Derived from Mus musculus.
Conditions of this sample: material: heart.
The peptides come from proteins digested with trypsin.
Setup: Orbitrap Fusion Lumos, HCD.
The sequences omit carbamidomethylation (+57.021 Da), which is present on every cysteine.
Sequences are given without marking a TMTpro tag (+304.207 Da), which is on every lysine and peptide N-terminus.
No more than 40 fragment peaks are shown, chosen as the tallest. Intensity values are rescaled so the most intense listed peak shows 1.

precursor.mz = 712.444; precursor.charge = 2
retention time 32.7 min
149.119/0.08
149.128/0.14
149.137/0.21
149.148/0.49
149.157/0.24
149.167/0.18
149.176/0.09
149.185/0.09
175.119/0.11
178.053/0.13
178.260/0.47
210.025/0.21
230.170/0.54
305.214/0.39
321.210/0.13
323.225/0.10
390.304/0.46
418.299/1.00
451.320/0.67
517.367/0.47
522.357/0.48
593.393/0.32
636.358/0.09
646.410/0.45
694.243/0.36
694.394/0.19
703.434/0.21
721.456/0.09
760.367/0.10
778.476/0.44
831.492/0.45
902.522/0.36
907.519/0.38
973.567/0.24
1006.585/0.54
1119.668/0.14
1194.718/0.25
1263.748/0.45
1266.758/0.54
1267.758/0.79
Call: IVEGQAAK (0.99)
Modified residues: only the fixed ones
Formula: C51[13C]14H112N12[15N]4O18
Monoisotopic mass: 1422.8692 Da
Bond coverage: 7 of 7
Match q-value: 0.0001
Measured neutral mass: 1422.873 Da
Order not fixed by the main ion series: none
Fragment annotation: b1 = 418.299; y1 = 451.320; y7 = 1006.585; y2 = 522.357; b2 = 517.367; a1 = 390.304; b3 = 646.410; b5 = 831.492; y5 = 778.476; tag ion = 305.214; y6 = 907.519; b6 = 902.522; y3 = 593.393; b7 = 973.567; b4 = 703.434; y4 = 721.456